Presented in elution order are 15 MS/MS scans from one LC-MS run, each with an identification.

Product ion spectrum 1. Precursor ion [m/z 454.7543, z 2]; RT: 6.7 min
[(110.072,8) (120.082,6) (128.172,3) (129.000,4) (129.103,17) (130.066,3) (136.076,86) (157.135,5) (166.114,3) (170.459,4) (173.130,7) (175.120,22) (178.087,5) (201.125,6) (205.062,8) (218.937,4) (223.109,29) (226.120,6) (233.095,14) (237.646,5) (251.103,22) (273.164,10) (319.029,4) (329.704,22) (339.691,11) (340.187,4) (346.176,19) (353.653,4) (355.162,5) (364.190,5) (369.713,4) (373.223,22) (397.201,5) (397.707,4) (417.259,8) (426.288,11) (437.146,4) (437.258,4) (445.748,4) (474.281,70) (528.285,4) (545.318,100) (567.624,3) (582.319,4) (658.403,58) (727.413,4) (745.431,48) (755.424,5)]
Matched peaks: 175.120 y1 +R | 417.259 y4 +GGK | 474.281 y5 +G | 237.646 y5++ | 545.318 y6 +A | 273.164 y6++ | 658.403 y7 +L | 329.704 y7++ | 745.431 y8 +S | 373.223 y8++ | 251.103 b2 +YS | 364.190 b3 +L | 528.285 y6-NH3 | 727.413 y8-H2O | 233.095 b2-H2O | 346.176 b3-H2O | 223.109 a2 | 445.748 parent-H2O++ | 173.130 int(SL-CO) | 201.125 int(SL) | 136.076 Y immonium
Proposed peptides:
1) YSLAGGGKR: near certain, 99%

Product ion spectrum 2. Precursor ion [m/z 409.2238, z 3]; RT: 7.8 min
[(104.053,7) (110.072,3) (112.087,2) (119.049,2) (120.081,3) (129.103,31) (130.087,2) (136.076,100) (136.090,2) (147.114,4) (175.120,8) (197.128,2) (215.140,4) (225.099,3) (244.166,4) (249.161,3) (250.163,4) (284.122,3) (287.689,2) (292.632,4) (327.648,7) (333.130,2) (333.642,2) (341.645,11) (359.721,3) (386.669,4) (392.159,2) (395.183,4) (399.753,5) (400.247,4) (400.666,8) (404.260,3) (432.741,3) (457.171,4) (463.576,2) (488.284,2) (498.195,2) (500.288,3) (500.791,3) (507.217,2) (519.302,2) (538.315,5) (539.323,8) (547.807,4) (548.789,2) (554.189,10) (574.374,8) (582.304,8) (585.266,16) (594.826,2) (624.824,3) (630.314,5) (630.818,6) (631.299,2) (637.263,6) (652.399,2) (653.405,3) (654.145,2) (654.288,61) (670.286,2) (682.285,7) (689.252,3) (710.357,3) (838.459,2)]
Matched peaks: 175.120 y1 +R | 582.304 y4 +PFY | 710.357 y5 +Q | 838.459 y6 +K | 519.302 y8++ +AK | 547.807 y9++ +G | 104.053 M immonium | 112.087 R-NH3 immonium | 120.081 F immonium | 136.076 Y immonium
Proposed peptides:
1) MGAKKQPFYR: near certain, 99%

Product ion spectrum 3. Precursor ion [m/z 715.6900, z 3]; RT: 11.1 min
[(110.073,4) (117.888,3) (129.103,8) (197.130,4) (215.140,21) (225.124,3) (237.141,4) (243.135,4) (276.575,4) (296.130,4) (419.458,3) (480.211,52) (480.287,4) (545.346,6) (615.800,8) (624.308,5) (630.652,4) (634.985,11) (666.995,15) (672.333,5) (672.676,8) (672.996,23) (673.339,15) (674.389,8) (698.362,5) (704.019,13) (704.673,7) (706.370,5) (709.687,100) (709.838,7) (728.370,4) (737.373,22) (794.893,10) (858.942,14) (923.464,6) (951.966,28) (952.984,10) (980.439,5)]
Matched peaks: 545.346 y4 | 674.389 y5 +E | 737.373 y12++ | 794.893 y13++ +D | 858.942 y14++ +K | 923.464 y15++ +E | 951.966 y16++ +G | 634.985 y16+++ | 672.676 y17+++ +L | 243.135 b2 +EL | 672.333 b6 | 129.103 y1-H2O | 728.370 y12-H2O++ | 225.124 b2-H2O | 215.140 a2 | 709.687 parent-H2O+++
Proposed peptides:
1) ELGEKDERQAEADELREK: very likely, 90%

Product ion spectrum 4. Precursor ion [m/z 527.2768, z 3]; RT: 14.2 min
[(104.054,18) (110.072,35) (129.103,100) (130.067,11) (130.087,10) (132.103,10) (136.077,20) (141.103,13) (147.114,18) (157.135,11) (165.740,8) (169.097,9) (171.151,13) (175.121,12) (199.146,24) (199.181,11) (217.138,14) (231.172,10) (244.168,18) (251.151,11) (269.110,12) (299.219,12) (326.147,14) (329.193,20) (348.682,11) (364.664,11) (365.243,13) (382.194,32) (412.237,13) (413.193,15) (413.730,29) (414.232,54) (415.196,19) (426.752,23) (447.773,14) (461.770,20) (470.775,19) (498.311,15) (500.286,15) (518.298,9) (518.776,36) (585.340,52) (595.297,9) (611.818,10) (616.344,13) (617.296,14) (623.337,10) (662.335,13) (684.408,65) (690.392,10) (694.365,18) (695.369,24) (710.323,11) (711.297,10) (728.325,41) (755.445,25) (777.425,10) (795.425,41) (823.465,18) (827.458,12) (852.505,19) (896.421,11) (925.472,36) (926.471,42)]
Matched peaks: 147.114 y1 +K | 498.311 y4 +THI | 585.340 y5 +S | 684.408 y6 +V | 755.445 y7 +A | 852.505 y8 +P | 426.752 y8++ | 382.194 b3 +MLH | 728.325 b6 +MSQ | 364.664 b6++ | 413.193 b7++ +P | 896.421 b8 +A | 129.103 y1-H2O | 130.087 y1-NH3 | 711.297 b6-NH3 | 217.138 a2 | 326.147 int(STH) | 104.054 M immonium | 110.072 H immonium
Proposed peptides:
1) MLHMSQPAVSTHIK: near certain, 99%

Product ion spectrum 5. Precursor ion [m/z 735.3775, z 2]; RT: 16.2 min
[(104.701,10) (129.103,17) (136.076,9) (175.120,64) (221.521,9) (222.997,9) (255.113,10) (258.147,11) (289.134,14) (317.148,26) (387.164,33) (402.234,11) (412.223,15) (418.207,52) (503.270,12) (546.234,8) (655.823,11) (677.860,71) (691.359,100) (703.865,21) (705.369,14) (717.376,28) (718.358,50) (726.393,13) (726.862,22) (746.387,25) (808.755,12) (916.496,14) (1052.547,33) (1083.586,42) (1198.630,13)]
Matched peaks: 175.120 y1 +R | 418.207 y4 +EGG | 1083.586 y11 | 677.860 y13++ +RD | 387.164 b3 +DRD | 1052.547 b10 | 255.113 b2-NH3 | 726.862 parent-NH3++
Proposed peptides:
1) DRDPAVLVADEGGR: very likely, 90%

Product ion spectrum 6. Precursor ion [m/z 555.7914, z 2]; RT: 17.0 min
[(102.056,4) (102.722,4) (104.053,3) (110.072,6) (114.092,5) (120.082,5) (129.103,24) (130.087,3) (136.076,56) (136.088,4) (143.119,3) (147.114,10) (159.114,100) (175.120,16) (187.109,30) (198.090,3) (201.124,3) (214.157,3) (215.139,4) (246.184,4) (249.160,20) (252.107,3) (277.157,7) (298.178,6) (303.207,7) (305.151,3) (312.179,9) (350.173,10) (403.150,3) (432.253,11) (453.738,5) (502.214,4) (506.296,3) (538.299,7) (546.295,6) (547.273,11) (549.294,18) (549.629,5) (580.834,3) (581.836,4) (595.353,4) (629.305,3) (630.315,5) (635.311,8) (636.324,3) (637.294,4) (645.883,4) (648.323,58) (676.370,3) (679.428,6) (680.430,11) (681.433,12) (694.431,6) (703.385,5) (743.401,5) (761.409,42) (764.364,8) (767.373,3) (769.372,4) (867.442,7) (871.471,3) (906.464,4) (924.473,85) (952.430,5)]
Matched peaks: 147.114 y1 +K | 246.184 y2 +V | 303.207 y3 +G | 432.253 y4 +E | 547.273 y5 +D | 648.323 y6 +T | 761.409 y7 +L | 924.473 y8 +Y | 187.109 b2 +SV | 350.173 b3 +Y | 129.103 y1-H2O | 130.087 y1-NH3 | 630.315 y6-H2O | 743.401 y7-H2O | 906.464 y8-H2O | 453.738 y8-H2O++ | 546.295 b5-H2O | 159.114 a2 | 215.139 int(LT) | 249.160 int(YL-CO) | 277.157 int(YL) | 403.150 int(TDEG) | 102.056 E immonium | 136.076 Y immonium
Proposed peptides:
1) SVYLTDEGVK: near certain, 99%

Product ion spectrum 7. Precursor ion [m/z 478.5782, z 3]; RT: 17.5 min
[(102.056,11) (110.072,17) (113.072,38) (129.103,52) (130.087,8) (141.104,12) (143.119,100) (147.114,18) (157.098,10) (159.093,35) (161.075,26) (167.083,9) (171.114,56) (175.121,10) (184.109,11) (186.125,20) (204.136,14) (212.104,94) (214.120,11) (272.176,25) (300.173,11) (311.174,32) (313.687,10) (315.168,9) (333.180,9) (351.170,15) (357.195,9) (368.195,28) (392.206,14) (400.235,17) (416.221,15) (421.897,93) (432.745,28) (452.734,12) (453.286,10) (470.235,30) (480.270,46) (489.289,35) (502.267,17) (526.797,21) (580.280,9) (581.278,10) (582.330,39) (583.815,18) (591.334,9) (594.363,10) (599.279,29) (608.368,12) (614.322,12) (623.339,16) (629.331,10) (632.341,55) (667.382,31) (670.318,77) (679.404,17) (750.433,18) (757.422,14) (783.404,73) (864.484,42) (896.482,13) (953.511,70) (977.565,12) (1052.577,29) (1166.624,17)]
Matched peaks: 175.121 y1 +R | 272.176 y2 +P | 629.331 y5 +EDL | 315.168 y5++ | 757.422 y6 +K | 452.734 y7++ +M(ox) | 502.267 y8++ +V | 623.339 y10++ +EI | 591.334 y10-CH4SO++ | 614.322 y10-H2O++ | 161.075 a2 | 102.056 E immonium
Proposed peptides:
1) GMEIVM(ox)KEDLPR: very likely, 90%
Apparently also in the isolation window: VAPNVGILAEHEGK, 3+, precursor 478.60. Ions: 147.114 y1 | 171.114 b2 | 204.136 y2 | 333.180 y3 | 599.279 y5 | 670.318 y6 | 783.404 y7 | 953.511 y9 | 1052.577 y10 | 1166.624 y11

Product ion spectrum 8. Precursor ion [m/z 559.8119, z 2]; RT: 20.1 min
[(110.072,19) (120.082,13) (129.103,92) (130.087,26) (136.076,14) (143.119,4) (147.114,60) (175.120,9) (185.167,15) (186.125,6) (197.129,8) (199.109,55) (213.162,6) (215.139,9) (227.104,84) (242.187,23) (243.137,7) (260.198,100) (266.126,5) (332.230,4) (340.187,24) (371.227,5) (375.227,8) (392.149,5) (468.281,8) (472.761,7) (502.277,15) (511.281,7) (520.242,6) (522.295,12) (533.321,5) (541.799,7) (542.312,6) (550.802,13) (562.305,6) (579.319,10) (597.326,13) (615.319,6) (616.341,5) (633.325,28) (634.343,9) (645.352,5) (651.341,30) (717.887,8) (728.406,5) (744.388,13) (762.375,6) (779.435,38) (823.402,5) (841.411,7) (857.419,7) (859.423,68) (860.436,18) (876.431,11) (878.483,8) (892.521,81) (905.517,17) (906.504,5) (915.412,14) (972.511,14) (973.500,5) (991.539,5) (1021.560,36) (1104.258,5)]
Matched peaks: 147.114 y1 +K | 260.198 y2 +L | 375.227 y3 +D | 522.295 y4 +F | 651.341 y5 +E | 779.435 y6 +K | 892.521 y7 +L | 1021.560 y8 +E | 511.281 y8++ | 227.104 b2 +PE | 340.187 b3 +L | 468.281 b4 +K | 597.326 b5 +E | 744.388 b6 +F | 859.423 b7 +D | 972.511 b8 +L | 129.103 y1-H2O | 130.087 y1-NH3 | 242.187 y2-H2O | 633.325 y5-H2O | 502.277 y8-H2O++ | 579.319 b5-H2O | 841.411 b7-H2O | 199.109 a2 | 550.802 parent-H2O++ | 215.139 int(EL-CO) | 243.137 int(EL) | 392.149 int(EFD) | 520.242 int(KEFD) | 120.082 F immonium
Proposed peptides:
1) PELKEFDLK: near certain, 99%

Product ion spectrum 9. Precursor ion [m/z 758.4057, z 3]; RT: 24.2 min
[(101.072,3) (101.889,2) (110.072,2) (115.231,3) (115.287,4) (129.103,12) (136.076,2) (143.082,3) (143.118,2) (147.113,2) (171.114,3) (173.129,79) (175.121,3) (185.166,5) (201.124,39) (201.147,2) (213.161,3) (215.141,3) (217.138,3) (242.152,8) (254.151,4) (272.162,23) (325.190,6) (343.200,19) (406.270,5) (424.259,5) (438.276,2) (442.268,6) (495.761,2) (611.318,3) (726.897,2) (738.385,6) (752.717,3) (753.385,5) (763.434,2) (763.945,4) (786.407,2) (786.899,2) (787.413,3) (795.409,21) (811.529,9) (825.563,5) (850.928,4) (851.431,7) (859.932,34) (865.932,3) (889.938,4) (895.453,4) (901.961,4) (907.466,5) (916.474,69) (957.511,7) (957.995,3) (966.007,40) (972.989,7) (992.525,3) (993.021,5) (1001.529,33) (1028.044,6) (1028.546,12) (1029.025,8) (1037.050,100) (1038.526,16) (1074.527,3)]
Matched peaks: 147.113 y1 +K | 811.529 y7 | 406.270 y7++ | 738.385 y12++ | 795.409 y13++ +N | 859.932 y14++ +E | 916.474 y15++ +L | 966.007 y16++ +V | 1001.529 y17++ +A | 1037.050 y18++ +A | 201.124 b2 +TV | 272.162 b3 +A | 343.200 b4 +A | 442.268 b5 +V | 129.103 y1-H2O | 786.407 y13-H2O++ | 786.899 y13-NH3++ | 850.928 y14-H2O++ | 907.466 y15-H2O++ | 992.525 y17-H2O++ | 993.021 y17-NH3++ | 1028.044 y18-H2O++ | 254.151 b3-H2O | 325.190 b4-H2O | 424.259 b5-H2O | 173.129 a2 | 143.082 int(AA) | 143.118 int(VA-CO) | 171.114 int(VA) | 185.166 int(VL-CO) | 213.161 int(VL) | 242.152 int(VAA) | 101.072 Q immonium | 136.076 Y immonium | 851.431 y14-H2O++ 13C | 1028.546 y18-H2O++ 13C
Proposed peptides:
1) TVAAVLENYQEEDGRVRVPK: very likely, 90%

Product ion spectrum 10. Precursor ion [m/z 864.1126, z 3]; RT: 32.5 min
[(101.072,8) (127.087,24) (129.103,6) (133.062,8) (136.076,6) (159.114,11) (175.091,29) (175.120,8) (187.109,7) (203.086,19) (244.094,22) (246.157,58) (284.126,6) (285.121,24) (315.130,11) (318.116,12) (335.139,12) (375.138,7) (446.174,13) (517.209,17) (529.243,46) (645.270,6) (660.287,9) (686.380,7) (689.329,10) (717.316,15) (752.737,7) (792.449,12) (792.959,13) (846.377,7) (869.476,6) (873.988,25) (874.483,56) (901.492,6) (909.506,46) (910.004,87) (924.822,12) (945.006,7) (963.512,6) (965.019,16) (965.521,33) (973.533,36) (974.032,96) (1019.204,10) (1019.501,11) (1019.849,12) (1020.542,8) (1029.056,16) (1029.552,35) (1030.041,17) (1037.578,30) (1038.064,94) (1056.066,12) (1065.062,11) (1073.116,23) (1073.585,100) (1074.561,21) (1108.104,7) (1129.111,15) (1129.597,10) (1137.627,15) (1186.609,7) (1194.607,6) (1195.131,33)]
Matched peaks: 175.120 y1 +R | 246.157 y2 +A | 792.449 y14++ | 873.988 y15++ +Y | 909.506 y16++ +A | 973.533 y17++ +Q | 1037.578 y18++ +Q | 1194.607 y21++ +DQA | 203.086 b2 +AM | 318.116 b3 +D | 446.174 b4 +Q | 517.209 b5 +A | 645.270 b6 +Q | 965.019 y17-NH3++ | 1029.056 y18-NH3++ | 175.091 a2 | 315.130 int(DQA) | 375.138 int(MDQ) | 101.072 Q immonium | 136.076 Y immonium | 910.004 y16++ 13C | 965.521 y17-NH3++ 13C | 1029.552 y18-NH3++ 13C
Proposed peptides:
1) AMDQAQQAYNELLALGVKREDAR: very likely, 90%

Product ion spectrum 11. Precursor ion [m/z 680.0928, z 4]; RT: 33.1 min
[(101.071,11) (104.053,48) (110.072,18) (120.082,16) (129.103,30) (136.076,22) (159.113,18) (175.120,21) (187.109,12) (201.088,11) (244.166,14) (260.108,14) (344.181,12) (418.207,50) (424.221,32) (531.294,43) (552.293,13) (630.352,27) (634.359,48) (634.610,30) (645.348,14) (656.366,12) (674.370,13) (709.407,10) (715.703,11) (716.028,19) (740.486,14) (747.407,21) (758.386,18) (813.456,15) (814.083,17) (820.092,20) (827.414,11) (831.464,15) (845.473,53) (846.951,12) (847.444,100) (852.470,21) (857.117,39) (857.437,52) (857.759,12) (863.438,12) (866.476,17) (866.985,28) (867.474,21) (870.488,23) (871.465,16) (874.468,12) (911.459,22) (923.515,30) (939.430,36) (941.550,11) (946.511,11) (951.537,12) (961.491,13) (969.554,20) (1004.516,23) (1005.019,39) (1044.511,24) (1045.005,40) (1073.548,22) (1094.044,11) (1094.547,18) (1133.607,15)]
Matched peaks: 175.120 y1 +R | 418.207 y4 +GGE | 531.294 y5 +I | 630.352 y6 +V | 846.951 y15++ | 911.459 y16++ +E | 1004.516 y18++ +SV | 715.703 y19+++ +H | 820.092 y22+++ +EAL | 260.108 b2 +MQ | 939.430 b16++ | 1044.511 b18++ +PL | 1094.044 b19++ +V | 101.071 Q immonium | 104.053 M immonium | 110.072 H immonium | 120.082 F immonium | 136.076 Y immonium | 1005.019 y18++ 13C | 1045.005 b18++ 13C | 1094.547 b19++ 13C
Proposed peptides:
1) MQEALHSVEAEFGREYPLVIGGER: very likely, 90%

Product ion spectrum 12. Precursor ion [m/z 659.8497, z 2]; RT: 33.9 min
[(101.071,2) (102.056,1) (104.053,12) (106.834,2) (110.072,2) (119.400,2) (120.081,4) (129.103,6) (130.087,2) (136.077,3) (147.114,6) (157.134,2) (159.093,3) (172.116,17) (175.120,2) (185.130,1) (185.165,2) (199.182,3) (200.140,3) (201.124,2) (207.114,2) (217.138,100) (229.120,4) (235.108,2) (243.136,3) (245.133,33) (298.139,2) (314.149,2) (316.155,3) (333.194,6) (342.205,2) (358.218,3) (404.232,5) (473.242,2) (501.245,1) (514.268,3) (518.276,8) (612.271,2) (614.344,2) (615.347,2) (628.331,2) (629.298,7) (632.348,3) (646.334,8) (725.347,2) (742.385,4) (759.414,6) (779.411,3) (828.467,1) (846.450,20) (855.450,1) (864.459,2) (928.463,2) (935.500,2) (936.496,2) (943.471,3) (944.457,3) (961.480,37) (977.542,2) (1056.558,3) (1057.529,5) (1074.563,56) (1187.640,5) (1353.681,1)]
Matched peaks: 147.114 y1 +K | 333.194 y2 +W | 404.232 y3 +A | 518.276 y4 +N | 646.334 y5 +Q | 759.414 y6 +L | 846.450 y7 +S | 961.480 y8 +D | 1074.563 y9 +L | 1187.640 y10 +I | 245.133 b2 +MI | 358.218 b3 +L | 473.242 b4 +D | 129.103 y1-H2O | 130.087 y1-NH3 | 501.245 y4-NH3 | 742.385 y6-NH3 | 943.471 y8-H2O | 944.457 y8-NH3 | 1056.558 y9-H2O | 1057.529 y9-NH3 | 217.138 a2 | 201.124 int(SL) | 229.120 int(LD) | 298.139 int(LDS-H2O) | 314.149 int(QNA) | 316.155 int(LDS) | 342.205 int(ILD) | 101.071 Q immonium | 104.053 M immonium | 159.093 W immonium
Proposed peptides:
1) MILDSLQNAWK: near certain, 99%

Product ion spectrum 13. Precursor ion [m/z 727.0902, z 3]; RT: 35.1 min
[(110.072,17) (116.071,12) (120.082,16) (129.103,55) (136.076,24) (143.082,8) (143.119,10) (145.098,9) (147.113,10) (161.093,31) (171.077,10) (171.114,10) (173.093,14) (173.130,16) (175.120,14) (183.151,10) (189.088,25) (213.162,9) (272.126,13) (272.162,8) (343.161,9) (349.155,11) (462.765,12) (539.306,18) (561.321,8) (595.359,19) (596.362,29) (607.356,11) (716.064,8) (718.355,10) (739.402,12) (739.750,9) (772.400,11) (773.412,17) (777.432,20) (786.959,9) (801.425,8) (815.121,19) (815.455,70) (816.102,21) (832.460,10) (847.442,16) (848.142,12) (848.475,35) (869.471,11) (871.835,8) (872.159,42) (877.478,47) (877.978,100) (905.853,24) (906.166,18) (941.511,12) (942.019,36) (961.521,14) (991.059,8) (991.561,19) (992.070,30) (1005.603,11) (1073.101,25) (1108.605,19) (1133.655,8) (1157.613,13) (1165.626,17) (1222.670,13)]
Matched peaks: 147.113 y1 +K | 1005.603 y8 | 1133.655 y9 +Q | 786.959 y13++ | 171.114 b2 +GL | 607.356 b6 | 832.460 b8 +PQ | 129.103 y1-H2O | 815.455 b8-NH3 | 1157.613 b11-NH3 | 143.119 a2 | 110.072 H immonium | 120.082 F immonium
Proposed peptides:
1) GLVHSLPQLTQDIFIKEIK: very likely, 90%

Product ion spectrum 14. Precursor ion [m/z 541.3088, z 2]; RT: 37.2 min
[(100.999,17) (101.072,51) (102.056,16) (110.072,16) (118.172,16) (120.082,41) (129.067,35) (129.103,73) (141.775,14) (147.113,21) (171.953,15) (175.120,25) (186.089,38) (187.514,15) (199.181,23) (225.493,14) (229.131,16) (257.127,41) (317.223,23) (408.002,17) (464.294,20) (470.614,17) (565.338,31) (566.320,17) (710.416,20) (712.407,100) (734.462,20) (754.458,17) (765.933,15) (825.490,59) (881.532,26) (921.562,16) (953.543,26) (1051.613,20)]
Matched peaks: 147.113 y1 +K | 317.223 y3 +GL | 464.294 y4 +F | 565.338 y5 +T | 712.407 y6 +F | 825.490 y7 +I | 953.543 y9 +GA | 129.067 b2 +GA | 186.089 b3 +G | 257.127 b4 +A | 129.103 y1-H2O | 101.072 a2 | 229.131 a4 | 120.082 F immonium
Proposed peptides:
1) GAGAIFTFGLK: near certain, 99%

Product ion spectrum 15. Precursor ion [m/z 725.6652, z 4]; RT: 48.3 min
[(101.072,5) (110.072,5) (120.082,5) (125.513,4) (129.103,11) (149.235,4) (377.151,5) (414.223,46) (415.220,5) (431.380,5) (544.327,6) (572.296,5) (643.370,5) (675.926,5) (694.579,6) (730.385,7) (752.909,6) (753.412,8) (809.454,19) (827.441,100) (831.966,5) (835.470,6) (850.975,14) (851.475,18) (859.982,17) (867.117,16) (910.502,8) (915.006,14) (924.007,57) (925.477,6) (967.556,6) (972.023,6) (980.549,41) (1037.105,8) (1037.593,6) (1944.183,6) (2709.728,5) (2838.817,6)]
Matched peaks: 544.327 y5 | 730.385 y7 +GE | 827.441 y8 +P | 414.223 y8++ | 752.909 b14++ | 809.454 b15++ +L | 859.982 b16++ +T | 924.007 b17++ +Q | 980.549 b18++ +I | 1037.105 b19++ +L | 850.975 b16-H2O++ | 851.475 b16-NH3++ | 915.006 b17-H2O++ | 972.023 b18-NH3++ | 101.072 Q immonium | 110.072 H immonium | 753.412 b14++ 13C
Proposed peptides:
1) IRVEDAVGSVLLHDLTQILPGESKGPR: very likely, 90%

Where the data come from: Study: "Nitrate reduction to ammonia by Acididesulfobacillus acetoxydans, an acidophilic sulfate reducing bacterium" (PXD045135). Sample origin: Acididesulfobacillus acetoxydans. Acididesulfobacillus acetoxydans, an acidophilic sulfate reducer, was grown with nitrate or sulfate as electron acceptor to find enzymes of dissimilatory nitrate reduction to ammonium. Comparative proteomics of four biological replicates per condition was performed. For digestion, trypsin was used. The measurements used Orbitrap Exploris 480 as the mass spectrometer and HCD for fragmentation.